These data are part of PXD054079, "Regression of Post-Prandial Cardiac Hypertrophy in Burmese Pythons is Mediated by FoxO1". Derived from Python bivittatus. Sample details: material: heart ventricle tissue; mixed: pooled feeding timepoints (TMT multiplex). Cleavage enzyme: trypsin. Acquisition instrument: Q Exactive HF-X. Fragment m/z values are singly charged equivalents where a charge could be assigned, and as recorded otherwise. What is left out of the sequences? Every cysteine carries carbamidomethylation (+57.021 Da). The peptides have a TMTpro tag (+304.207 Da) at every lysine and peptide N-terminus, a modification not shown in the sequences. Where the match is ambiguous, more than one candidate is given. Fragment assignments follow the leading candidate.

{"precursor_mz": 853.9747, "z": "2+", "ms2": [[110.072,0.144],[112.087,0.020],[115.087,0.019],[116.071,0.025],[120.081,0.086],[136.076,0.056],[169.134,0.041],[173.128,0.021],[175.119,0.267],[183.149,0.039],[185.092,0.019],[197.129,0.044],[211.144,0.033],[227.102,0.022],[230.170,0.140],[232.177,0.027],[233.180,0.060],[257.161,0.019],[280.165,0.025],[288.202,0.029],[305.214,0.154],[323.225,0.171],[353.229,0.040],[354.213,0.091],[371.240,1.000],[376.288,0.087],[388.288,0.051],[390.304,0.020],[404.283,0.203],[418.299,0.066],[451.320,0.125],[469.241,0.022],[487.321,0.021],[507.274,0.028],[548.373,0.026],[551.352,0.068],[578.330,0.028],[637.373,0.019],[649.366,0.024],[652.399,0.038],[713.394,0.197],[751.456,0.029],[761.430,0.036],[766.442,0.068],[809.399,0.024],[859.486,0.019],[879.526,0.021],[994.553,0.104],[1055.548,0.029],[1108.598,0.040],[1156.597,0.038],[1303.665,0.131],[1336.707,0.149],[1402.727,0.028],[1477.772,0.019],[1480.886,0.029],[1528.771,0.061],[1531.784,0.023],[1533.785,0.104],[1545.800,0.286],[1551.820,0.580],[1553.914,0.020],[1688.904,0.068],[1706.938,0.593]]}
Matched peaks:
  175.119 y1 +R
  371.240 y3 +PV
  713.394 y6 +NLD
  1055.548 y9 +NLD
  1156.597 y10 +T
  1303.665 y11 +F
  404.283 b1 +V
  551.352 b2 +F
  652.399 b3 +T
  766.442 b4 +N
  879.526 b5 +L
  994.553 b6 +D
  1108.598 b7 +N
  1336.707 b9 +LD
  257.161 y2-17
  353.229 y3-18
  354.213 y3-17
  469.241 y4-17
  376.288 a1
  1706.938 p
  169.134 internal PV-28
  197.129 internal PV
  112.087 Imm-R-17
  120.081 Imm-F
  305.214 tag ion
Possible peptides: {"VFTNLDNLDPVR": "99%"}
Formula: C70[13C]7H124N18[15N]2O23
Calculated mass: 1705.9324 Da
Error: +1.4 ppm
Share of listed intensity explained: 58%
Cleavages seen: 9 of 11
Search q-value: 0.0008
Organism: Python bivittatus
Neutral mass: 1705.935 Da
Specificity: one end was not made by the enzyme
Residues whose order the peaks leave open: L8-D9, P10-V11